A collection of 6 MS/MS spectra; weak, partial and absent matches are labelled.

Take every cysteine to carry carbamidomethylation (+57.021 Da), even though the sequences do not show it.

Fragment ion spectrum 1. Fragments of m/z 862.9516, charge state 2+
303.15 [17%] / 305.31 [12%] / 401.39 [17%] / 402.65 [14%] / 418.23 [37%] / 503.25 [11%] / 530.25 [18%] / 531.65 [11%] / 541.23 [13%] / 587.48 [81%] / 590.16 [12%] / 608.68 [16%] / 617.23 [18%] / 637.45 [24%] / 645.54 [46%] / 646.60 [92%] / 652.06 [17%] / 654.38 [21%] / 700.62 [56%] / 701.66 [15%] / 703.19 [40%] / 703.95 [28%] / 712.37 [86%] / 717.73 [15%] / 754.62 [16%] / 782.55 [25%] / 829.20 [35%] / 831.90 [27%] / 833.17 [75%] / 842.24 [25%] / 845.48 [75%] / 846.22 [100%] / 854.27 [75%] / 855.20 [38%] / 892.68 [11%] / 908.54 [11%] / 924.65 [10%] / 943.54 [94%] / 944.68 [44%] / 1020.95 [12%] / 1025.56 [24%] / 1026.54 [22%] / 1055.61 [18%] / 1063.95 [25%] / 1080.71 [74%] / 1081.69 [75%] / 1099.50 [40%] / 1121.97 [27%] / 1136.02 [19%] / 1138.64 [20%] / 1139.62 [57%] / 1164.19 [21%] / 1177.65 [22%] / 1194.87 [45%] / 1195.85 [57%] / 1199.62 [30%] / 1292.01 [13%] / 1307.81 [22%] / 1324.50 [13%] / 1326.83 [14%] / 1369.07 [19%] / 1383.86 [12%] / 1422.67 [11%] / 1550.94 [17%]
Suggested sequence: (+26.02)-LYDLNHNEIGELIR
Certainty: high
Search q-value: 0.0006; Stretches of unproven order: L1-Y2, N7-E8
Matched peaks:
303.15 [17%] b2 / 305.31 [12%] ? / 401.39 [17%] y3 / 402.65 [14%] ? / 418.23 [37%] b3 / 503.25 [11%] ? / 530.25 [18%] y4 / 531.65 [11%] ? / 541.23 [13%] y9(2+) / 587.48 [81%] y5 / 590.16 [12%] ? / 608.68 [16%] ? / 617.23 [18%] ? / 637.45 [24%] ? / 645.54 [46%] b5 / 646.60 [92%] ? / 652.06 [17%] ? / 654.38 [21%] ? / 700.62 [56%] y6 / 701.66 [15%] y6 M+1 / 703.19 [40%] ? / 703.95 [28%] ? / 712.37 [86%] y12(2+) / 717.73 [15%] ? / 754.62 [16%] a6 / 782.55 [25%] b6 / 829.20 [35%] ? / 831.90 [27%] ? / 833.17 [75%] ? / 842.24 [25%] ? / 845.48 [75%] ? / 846.22 [100%] ? / 854.27 [75%] prec-18(2+) / 855.20 [38%] ? / 892.68 [11%] ? / 908.54 [11%] ? / 924.65 [10%] ? / 943.54 [94%] y8 / 944.68 [44%] y8 M+1 / 1020.95 [12%] ? / 1025.56 [24%] b8 / 1026.54 [22%] ? / 1055.61 [18%] ? / 1063.95 [25%] ? / 1080.71 [74%] y9 / 1081.69 [75%] ? / 1099.50 [40%] ? / 1121.97 [27%] ? / 1136.02 [19%] ? / 1138.64 [20%] b9 / 1139.62 [57%] ? / 1164.19 [21%] ? / 1177.65 [22%] b10-18 or y10-17 / 1194.87 [45%] y10 / 1195.85 [57%] b10 / 1199.62 [30%] ? / 1292.01 [13%] ? / 1307.81 [22%] y11 / 1324.50 [13%] ? / 1326.83 [14%] ? / 1369.07 [19%] ? / 1383.86 [12%] ? / 1422.67 [11%] y12 / 1550.94 [17%] b13

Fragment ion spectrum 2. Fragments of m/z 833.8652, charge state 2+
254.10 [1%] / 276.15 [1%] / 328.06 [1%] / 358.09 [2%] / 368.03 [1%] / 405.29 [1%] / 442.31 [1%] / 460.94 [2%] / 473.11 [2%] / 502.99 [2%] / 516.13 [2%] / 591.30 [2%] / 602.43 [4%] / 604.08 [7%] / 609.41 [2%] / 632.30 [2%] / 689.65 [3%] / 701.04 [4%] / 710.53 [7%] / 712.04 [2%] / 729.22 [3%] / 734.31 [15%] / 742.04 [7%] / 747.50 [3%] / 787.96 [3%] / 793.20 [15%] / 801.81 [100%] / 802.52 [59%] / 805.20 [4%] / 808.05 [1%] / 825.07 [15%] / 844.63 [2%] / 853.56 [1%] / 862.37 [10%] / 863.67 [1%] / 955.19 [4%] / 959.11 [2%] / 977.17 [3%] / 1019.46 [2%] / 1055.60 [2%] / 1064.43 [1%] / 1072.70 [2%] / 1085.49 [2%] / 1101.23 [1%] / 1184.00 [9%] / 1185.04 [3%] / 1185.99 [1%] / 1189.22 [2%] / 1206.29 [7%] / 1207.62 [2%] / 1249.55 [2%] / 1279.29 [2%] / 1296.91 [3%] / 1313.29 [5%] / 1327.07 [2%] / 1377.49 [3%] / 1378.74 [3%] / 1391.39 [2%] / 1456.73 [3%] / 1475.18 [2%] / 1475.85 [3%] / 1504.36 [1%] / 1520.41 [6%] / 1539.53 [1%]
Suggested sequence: IAM(+15.99)ENDDGRTE(+14.02)EEK
Certainty: low
Competing matches: IAM(+15.99)ENDDGRTEE(+14.02)EK (very low); IAM(+15.99)ENDDGR(+14.02)TEEEK (very low); IAM(+15.99)ENDDGRTEEE(+14.02)K (very low)
Matched peaks for the leading candidate:
254.10 [1%] ? / 276.15 [1%] ? / 328.06 [1%] ? / 358.09 [2%] ? / 368.03 [1%] ? / 405.29 [1%] ? / 442.31 [1%] ? / 460.94 [2%] b4 / 473.11 [2%] ? / 502.99 [2%] ? / 516.13 [2%] ? / 591.30 [2%] ? / 602.43 [4%] ? / 604.08 [7%] ? / 609.41 [2%] ? / 632.30 [2%] ? / 689.65 [3%] ? / 701.04 [4%] ? / 710.53 [7%] ? / 712.04 [2%] ? / 729.22 [3%] ? / 734.31 [15%] ? / 742.04 [7%] ? / 747.50 [3%] ? / 787.96 [3%] ? / 793.20 [15%] ? / 801.81 [100%] ? / 802.52 [59%] ? / 805.20 [4%] ? / 808.05 [1%] ? / 825.07 [15%] ? / 844.63 [2%] ? / 853.56 [1%] ? / 862.37 [10%] y7 / 863.67 [1%] ? / 955.19 [4%] ? / 959.11 [2%] ? / 977.17 [3%] y8 / 1019.46 [2%] ? / 1055.60 [2%] ? / 1064.43 [1%] ? / 1072.70 [2%] ? / 1085.49 [2%] ? / 1101.23 [1%] ? / 1184.00 [9%] ? / 1185.04 [3%] ? / 1185.99 [1%] ? / 1189.22 [2%] ? / 1206.29 [7%] y10 / 1207.62 [2%] ? / 1249.55 [2%] ? / 1279.29 [2%] ? / 1296.91 [3%] ? / 1313.29 [5%] ? / 1327.07 [2%] ? / 1377.49 [3%] ? / 1378.74 [3%] ? / 1391.39 [2%] ? / 1456.73 [3%] ? / 1475.18 [2%] ? / 1475.85 [3%] ? / 1504.36 [1%] ? / 1520.41 [6%] b13 / 1539.53 [1%] ?

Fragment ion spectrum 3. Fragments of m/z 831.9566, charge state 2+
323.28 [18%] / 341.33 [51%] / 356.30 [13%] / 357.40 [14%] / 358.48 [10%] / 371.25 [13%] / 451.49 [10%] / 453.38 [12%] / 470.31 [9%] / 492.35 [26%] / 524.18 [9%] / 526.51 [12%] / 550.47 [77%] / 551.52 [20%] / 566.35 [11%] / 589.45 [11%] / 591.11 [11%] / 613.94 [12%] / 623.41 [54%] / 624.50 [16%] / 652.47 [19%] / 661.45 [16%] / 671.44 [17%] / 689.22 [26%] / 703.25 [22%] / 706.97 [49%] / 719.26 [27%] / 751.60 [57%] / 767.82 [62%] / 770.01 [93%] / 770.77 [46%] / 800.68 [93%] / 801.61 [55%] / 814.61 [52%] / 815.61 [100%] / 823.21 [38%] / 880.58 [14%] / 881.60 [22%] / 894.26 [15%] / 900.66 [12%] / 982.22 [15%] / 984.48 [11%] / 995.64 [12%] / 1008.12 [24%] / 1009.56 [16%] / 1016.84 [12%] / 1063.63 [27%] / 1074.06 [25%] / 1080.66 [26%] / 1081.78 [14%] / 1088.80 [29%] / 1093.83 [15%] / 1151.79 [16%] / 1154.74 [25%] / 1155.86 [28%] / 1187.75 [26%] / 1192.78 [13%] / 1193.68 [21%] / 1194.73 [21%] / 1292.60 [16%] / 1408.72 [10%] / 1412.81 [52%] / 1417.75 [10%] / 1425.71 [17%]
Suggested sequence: VE(+14.02)QVLSLEPQHELK
Certainty: very low
Matched peaks:
323.28 [18%] ? / 341.33 [51%] ? / 356.30 [13%] ? / 357.40 [14%] ? / 358.48 [10%] ? / 371.25 [13%] b3 / 451.49 [10%] ? / 453.38 [12%] b4-17 / 470.31 [9%] b4 / 492.35 [26%] ? / 524.18 [9%] ? / 526.51 [12%] y4 / 550.47 [77%] ? / 551.52 [20%] ? / 566.35 [11%] b5-17 / 589.45 [11%] ? / 591.11 [11%] ? / 613.94 [12%] ? / 623.41 [54%] ? / 624.50 [16%] ? / 652.47 [19%] b6-18 / 661.45 [16%] ? / 671.44 [17%] ? / 689.22 [26%] ? / 703.25 [22%] ? / 706.97 [49%] ? / 719.26 [27%] ? / 751.60 [57%] y6 / 767.82 [62%] ? / 770.01 [93%] ? / 770.77 [46%] ? / 800.68 [93%] ? / 801.61 [55%] ? / 814.61 [52%] ? / 815.61 [100%] ? / 823.21 [38%] prec-18(2+) / 880.58 [14%] y7 / 881.60 [22%] ? / 894.26 [15%] ? / 900.66 [12%] ? / 982.22 [15%] ? / 984.48 [11%] ? / 995.64 [12%] ? / 1008.12 [24%] ? / 1009.56 [16%] b9 / 1016.84 [12%] ? / 1063.63 [27%] y9-17 / 1074.06 [25%] ? / 1080.66 [26%] y9 / 1081.78 [14%] y9 M+1 / 1088.80 [29%] ? / 1093.83 [15%] ? / 1151.79 [16%] ? / 1154.74 [25%] ? / 1155.86 [28%] ? / 1187.75 [26%] ? / 1192.78 [13%] ? / 1193.68 [21%] y10 / 1194.73 [21%] ? / 1292.60 [16%] y11 / 1408.72 [10%] ? / 1412.81 [52%] ? / 1417.75 [10%] ? / 1425.71 [17%] ?

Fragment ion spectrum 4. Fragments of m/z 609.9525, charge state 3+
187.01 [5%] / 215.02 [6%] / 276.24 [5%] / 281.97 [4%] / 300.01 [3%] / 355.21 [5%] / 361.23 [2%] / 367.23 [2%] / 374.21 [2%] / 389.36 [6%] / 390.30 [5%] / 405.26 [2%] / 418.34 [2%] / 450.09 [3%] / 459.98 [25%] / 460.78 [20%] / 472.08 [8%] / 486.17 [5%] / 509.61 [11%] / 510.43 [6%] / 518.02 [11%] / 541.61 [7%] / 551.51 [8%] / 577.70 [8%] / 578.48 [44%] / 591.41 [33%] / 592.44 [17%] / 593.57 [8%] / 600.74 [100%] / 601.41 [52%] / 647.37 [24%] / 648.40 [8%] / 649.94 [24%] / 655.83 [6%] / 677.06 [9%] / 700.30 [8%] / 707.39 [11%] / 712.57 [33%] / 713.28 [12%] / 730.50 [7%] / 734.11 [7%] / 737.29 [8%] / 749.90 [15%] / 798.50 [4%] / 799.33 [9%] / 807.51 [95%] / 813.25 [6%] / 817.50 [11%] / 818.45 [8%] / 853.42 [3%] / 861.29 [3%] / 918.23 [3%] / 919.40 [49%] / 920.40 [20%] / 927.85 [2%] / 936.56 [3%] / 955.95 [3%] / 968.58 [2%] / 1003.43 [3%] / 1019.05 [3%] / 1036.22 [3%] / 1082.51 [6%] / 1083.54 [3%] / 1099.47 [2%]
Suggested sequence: DVDEAYM(+15.99)NKVELE(+14.02)SR
Certainty: moderate
Competing matches: DVDEAYM(+15.99)NKVELESR(+14.02) (very low)
Matched peaks for the leading candidate:
187.01 [5%] a2 / 215.02 [6%] b2 / 276.24 [5%] ? / 281.97 [4%] ? / 300.01 [3%] ? / 355.21 [5%] ? / 361.23 [2%] ? / 367.23 [2%] ? / 374.21 [2%] ? / 389.36 [6%] ? / 390.30 [5%] ? / 405.26 [2%] y3 / 418.34 [2%] ? / 450.09 [3%] ? / 459.98 [25%] ? / 460.78 [20%] ? / 472.08 [8%] ? / 486.17 [5%] ? / 509.61 [11%] ? / 510.43 [6%] ? / 518.02 [11%] y4 / 541.61 [7%] ? / 551.51 [8%] ? / 577.70 [8%] ? / 578.48 [44%] ? / 591.41 [33%] b10(2+) / 592.44 [17%] ? / 593.57 [8%] ? / 600.74 [100%] ? / 601.41 [52%] ? / 647.37 [24%] y5 / 648.40 [8%] y5 M+1 / 649.94 [24%] y10(2+) / 655.83 [6%] b11(2+) / 677.06 [9%] ? / 700.30 [8%] ? / 707.39 [11%] ? / 712.57 [33%] b12(2+) / 713.28 [12%] ? / 730.50 [7%] ? / 734.11 [7%] ? / 737.29 [8%] ? / 749.90 [15%] y12(2+) / 798.50 [4%] ? / 799.33 [9%] ? / 807.51 [95%] y13(2+) / 813.25 [6%] ? / 817.50 [11%] ? / 818.45 [8%] ? / 853.42 [3%] ? / 861.29 [3%] ? / 918.23 [3%] ? / 919.40 [49%] ? / 920.40 [20%] ? / 927.85 [2%] ? / 936.56 [3%] ? / 955.95 [3%] ? / 968.58 [2%] ? / 1003.43 [3%] ? / 1019.05 [3%] ? / 1036.22 [3%] ? / 1082.51 [6%] b9 / 1083.54 [3%] b9 M+1 / 1099.47 [2%] ?

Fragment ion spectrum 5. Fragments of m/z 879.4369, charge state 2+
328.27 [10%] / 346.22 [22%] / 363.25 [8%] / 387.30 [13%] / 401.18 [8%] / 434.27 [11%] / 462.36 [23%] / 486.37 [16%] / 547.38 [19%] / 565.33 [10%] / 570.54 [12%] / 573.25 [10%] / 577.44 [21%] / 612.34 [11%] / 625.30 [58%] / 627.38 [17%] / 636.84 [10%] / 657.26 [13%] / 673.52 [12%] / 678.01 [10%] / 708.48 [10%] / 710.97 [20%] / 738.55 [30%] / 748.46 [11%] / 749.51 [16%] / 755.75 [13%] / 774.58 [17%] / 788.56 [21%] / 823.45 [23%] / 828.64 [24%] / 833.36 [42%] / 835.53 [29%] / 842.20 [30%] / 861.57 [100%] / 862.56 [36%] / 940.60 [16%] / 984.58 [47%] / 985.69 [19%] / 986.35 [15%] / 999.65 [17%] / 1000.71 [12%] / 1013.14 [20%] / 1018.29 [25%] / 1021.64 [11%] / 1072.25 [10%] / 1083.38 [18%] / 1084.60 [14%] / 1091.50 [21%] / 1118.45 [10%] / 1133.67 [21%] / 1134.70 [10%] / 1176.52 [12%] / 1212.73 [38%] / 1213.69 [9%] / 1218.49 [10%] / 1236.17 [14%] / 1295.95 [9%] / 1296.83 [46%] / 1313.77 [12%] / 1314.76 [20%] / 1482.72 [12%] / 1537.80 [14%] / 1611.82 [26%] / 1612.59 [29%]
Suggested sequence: (+42.01)-FGVVTEVVM(+15.99)IYDAEK
Certainty: high
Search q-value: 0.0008; Stretches of unproven order: F1-V3, E6-V7, V8-M9, D12-A13
Matched peaks:
328.27 [10%] b3-18 / 346.22 [22%] b3 / 363.25 [8%] ? / 387.30 [13%] ? / 401.18 [8%] ? / 434.27 [11%] ? / 462.36 [23%] y4 / 486.37 [16%] ? / 547.38 [19%] ? / 565.33 [10%] ? / 570.54 [12%] ? / 573.25 [10%] ? / 577.44 [21%] ? / 612.34 [11%] ? / 625.30 [58%] y5 / 627.38 [17%] ? / 636.84 [10%] ? / 657.26 [13%] ? / 673.52 [12%] ? / 678.01 [10%] ? / 708.48 [10%] ? / 710.97 [20%] ? / 738.55 [30%] y6 / 748.46 [11%] ? / 749.51 [16%] ? / 755.75 [13%] ? / 774.58 [17%] b7 / 788.56 [21%] ? / 823.45 [23%] ? / 828.64 [24%] ? / 833.36 [42%] ? / 835.53 [29%] ? / 842.20 [30%] ? / 861.57 [100%] ? / 862.56 [36%] ? / 940.60 [16%] ? / 984.58 [47%] y8 / 985.69 [19%] y8 M+1 / 986.35 [15%] ? / 999.65 [17%] ? / 1000.71 [12%] ? / 1013.14 [20%] ? / 1018.29 [25%] ? / 1021.64 [11%] ? / 1072.25 [10%] ? / 1083.38 [18%] ? / 1084.60 [14%] ? / 1091.50 [21%] ? / 1118.45 [10%] ? / 1133.67 [21%] b10 / 1134.70 [10%] b10 M+1 / 1176.52 [12%] ? / 1212.73 [38%] y10 / 1213.69 [9%] y10 M+1 / 1218.49 [10%] ? / 1236.17 [14%] ? / 1295.95 [9%] ? / 1296.83 [46%] b11 / 1313.77 [12%] y11 / 1314.76 [20%] ? / 1482.72 [12%] b13 / 1537.80 [14%] ? / 1611.82 [26%] b14 / 1612.59 [29%] ?

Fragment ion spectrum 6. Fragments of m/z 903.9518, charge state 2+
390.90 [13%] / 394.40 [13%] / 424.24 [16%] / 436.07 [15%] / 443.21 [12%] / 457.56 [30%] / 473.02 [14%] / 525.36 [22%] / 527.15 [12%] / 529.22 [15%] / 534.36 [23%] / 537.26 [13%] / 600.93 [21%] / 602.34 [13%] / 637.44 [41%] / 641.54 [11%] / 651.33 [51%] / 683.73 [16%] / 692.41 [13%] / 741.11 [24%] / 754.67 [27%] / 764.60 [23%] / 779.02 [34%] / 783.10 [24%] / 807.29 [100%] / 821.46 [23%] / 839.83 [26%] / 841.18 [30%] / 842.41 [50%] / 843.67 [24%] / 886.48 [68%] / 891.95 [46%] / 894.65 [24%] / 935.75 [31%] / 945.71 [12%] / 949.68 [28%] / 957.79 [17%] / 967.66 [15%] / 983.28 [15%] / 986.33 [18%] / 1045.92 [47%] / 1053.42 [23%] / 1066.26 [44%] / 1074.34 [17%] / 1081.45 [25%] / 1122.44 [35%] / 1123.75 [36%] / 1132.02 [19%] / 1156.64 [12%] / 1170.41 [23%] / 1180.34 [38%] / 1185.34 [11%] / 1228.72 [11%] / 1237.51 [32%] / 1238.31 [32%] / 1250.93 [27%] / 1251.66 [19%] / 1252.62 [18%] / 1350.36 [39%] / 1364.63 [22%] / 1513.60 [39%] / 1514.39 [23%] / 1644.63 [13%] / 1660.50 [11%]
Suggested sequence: LEAELGNMQGLVE(+14.02)DFK
Certainty: very low
Competing matches: LEAE(+14.02)LGNMQGLVEDFK (very low); LEAELGNMQGLVED(+14.02)FK (very low); LE(+14.02)AELGNMQGLVEDFK (very low)
Matched peaks for the leading candidate:
390.90 [13%] ? / 394.40 [13%] ? / 424.24 [16%] ? / 436.07 [15%] ? / 443.21 [12%] b4 / 457.56 [30%] ? / 473.02 [14%] ? / 525.36 [22%] ? / 527.15 [12%] ? / 529.22 [15%] ? / 534.36 [23%] ? / 537.26 [13%] ? / 600.93 [21%] ? / 602.34 [13%] ? / 637.44 [41%] ? / 641.54 [11%] ? / 651.33 [51%] y5 / 683.73 [16%] ? / 692.41 [13%] ? / 741.11 [24%] ? / 754.67 [27%] ? / 764.60 [23%] y6 / 779.02 [34%] ? / 783.10 [24%] y14(2+) / 807.29 [100%] ? / 821.46 [23%] y7 / 839.83 [26%] ? / 841.18 [30%] ? / 842.41 [50%] ? / 843.67 [24%] ? / 886.48 [68%] ? / 891.95 [46%] ? / 894.65 [24%] ? / 935.75 [31%] ? / 945.71 [12%] ? / 949.68 [28%] y8 / 957.79 [17%] ? / 967.66 [15%] ? / 983.28 [15%] ? / 986.33 [18%] b9 / 1045.92 [47%] ? / 1053.42 [23%] ? / 1066.26 [44%] ? / 1074.34 [17%] ? / 1081.45 [25%] ? / 1122.44 [35%] ? / 1123.75 [36%] ? / 1132.02 [19%] ? / 1156.64 [12%] b11 / 1170.41 [23%] ? / 1180.34 [38%] ? / 1185.34 [11%] ? / 1228.72 [11%] ? / 1237.51 [32%] ? / 1238.31 [32%] ? / 1250.93 [27%] ? / 1251.66 [19%] y11 / 1252.62 [18%] y11 M+1 / 1350.36 [39%] ? / 1364.63 [22%] y12 / 1513.60 [39%] b14 / 1514.39 [23%] ? / 1644.63 [13%] ? / 1660.50 [11%] ?

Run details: The sample material stems from Homo sapiens. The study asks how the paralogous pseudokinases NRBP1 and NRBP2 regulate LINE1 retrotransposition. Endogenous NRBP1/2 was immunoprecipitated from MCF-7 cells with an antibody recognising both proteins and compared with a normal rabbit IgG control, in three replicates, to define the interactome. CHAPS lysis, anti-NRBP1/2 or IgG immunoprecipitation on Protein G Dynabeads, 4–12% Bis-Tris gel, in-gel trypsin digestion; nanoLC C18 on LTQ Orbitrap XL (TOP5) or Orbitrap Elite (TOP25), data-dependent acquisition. The enzyme used for digestion was trypsin. Low-resolution MS/MS; allow 0.5 m/z on fragment masses.